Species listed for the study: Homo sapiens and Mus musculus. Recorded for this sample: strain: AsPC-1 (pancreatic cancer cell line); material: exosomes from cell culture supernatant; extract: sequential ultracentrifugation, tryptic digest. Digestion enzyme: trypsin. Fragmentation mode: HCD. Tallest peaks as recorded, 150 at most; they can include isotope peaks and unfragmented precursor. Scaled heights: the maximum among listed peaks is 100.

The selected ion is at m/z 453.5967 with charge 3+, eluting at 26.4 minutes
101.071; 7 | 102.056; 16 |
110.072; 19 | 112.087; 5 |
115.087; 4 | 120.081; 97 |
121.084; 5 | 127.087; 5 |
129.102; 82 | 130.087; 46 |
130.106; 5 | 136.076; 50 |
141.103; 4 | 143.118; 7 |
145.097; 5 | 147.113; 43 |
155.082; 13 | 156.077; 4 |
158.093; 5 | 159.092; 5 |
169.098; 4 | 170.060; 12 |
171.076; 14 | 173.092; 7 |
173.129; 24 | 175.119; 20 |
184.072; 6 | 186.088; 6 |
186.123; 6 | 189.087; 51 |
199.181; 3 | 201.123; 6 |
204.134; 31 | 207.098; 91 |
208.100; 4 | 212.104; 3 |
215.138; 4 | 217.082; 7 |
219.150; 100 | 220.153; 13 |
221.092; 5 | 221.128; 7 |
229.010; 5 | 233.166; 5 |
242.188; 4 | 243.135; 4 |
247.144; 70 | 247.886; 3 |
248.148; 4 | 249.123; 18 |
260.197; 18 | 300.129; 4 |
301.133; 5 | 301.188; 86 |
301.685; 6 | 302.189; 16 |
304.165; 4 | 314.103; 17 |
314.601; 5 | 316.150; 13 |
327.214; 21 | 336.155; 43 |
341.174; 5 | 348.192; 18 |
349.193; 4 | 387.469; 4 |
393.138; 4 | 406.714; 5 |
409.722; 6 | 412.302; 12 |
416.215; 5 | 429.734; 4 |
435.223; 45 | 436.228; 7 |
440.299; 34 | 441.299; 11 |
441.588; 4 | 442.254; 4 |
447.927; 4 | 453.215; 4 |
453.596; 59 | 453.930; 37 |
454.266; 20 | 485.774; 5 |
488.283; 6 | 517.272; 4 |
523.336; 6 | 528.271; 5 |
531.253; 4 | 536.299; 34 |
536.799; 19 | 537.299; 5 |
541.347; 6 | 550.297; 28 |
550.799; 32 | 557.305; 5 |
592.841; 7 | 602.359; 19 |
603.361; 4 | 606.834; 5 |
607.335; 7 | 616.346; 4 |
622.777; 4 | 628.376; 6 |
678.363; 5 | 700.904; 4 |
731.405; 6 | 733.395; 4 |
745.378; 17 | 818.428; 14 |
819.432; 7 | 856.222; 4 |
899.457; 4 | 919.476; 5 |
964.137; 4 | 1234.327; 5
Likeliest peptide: RGLLTSEGREIK [99%]
PTMs: none
Chemical formula: C57H103N19O19
Precursor error: +0.4 ppm
Bond coverage: 8 of 11
Neutral mass: 1357.768 Da
Residues the ladder does not order: R1-L3, G8-R9
What each peak is: 102.06 -> imm(E), 112.09 -> imm(R-17), 129.10 -> y1-18, 130.09 -> y1-17, 130.11 -> y1-18 iso1, 147.11 -> y1, 242.19 -> y2-18, 260.20 -> y2, 301.69 -> y5^2, 327.21 -> b3, 409.72 -> y7^2, 412.30 -> a4, 440.30 -> b4, 441.30 -> b4 iso1, 453.60 -> prec^3, 453.93 -> prec^3 iso1, 454.27 -> prec^3 iso2, 485.77 -> b9^2, 523.34 -> b5-18, 541.35 -> b5, 550.30 -> b10^2, 550.80 -> b10^2 iso1, 592.84 -> y11-18^2, 602.36 -> y5, 603.36 -> y5 iso1, 606.83 -> b11^2, 607.34 -> b11^2 iso1, 628.38 -> b6, 731.41 -> y6, 818.43 -> y7, 819.43 -> y7 iso1, 919.48 -> y8